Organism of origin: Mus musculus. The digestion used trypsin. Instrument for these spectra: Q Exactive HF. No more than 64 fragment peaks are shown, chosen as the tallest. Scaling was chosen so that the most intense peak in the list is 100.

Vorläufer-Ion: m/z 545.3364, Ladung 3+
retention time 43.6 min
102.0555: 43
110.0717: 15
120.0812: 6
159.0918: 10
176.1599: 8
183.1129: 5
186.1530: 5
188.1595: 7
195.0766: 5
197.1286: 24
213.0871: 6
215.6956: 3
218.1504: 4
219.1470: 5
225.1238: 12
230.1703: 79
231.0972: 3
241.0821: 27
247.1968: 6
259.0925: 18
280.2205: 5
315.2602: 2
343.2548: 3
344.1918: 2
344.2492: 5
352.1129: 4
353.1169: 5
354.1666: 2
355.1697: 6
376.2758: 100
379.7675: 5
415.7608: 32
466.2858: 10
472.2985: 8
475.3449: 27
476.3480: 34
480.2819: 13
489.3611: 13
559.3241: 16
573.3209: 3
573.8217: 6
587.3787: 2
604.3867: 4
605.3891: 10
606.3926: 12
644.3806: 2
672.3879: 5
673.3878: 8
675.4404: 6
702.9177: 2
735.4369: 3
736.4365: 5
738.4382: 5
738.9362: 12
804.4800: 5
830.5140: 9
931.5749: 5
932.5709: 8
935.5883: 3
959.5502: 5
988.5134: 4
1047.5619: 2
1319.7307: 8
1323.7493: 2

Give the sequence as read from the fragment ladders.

Precursor (3+) at m/z 545.3364: neutral mass 1632.987 Da.

y ions read from the C-terminal end; the starting point is water plus a proton (19.018):
y1 376.2758: +357.2580 = K(+229.16)
y2 489.3611: +113.0853 = L/I
y3 675.4404: +186.0793 = W
y4 804.4800: +129.0396 = E
y6 1047.5619: +243.0819 = tentatively D + Q, or E + N, or G + W, order unknown
From the last y ion up to MH+: 586.43 = K(+229.16) with the terminal +229.16

We read the b series from the N-terminus, starting from a proton (1.007):
b ion 830.5140: +829.5067 = a stretch that the mass alone does not identify
b ion 959.5502: +129.0362 = E
Final b -> MH+ less water: 656.43 = a stretch that the mass alone does not identify

What the steps support is [TMT6plex]-K[TMT6plex][243.0819 Da]EWLK[TMT6plex]; they leave the rest open. L is written for L/I.

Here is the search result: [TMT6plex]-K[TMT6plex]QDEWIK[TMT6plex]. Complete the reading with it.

- QD: calculated 243.086, observed 243.0819
Peptide mass: 1632.981 Da (calculated).

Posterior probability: 0.99
Peak annotations:
* 102.0555 = immonium E
* 159.0918 = immonium W
* 230.1703 = tag ion
* 376.2758 = y1
* 415.7608 = b3++
* 480.2819 = b4++
* 489.3611 = y2
* 573.3209 = b5++
* 675.4404 = y3
* 804.4800 = y4
* 830.5140 = b3
* 959.5502 = b4
* 1047.5619 = y6